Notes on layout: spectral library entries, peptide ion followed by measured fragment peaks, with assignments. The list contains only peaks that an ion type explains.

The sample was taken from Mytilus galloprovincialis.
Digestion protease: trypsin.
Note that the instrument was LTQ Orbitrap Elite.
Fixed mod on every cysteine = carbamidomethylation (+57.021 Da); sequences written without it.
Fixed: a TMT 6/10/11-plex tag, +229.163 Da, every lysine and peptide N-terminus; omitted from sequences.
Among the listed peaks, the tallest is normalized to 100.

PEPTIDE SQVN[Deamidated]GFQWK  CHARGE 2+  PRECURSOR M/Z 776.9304
(101.071,5) = Imm-Q
(120.081,13) = Imm-F
(230.170,100) = tag ion
(289.207,12) = a1
(317.202,27) = b1
(376.275,28) = y1
(417.266,16) = a2
(427.250,4) = b2-18
(448.181,3) = N[Deamidated]GFQ internal
(516.334,17) = a3
(544.330,14) = b3
(562.356,22) = y2
(659.356,40) = b4
(673.387,5) = y3-17
(690.415,7) = y3
(716.378,10) = b5
(835.450,8) = a6
(837.475,4) = y4
(863.447,8) = b6
(894.504,26) = y5
(963.513,6) = a7
(991.509,7) = b7
(1009.530,11) = y6
Certainty: firm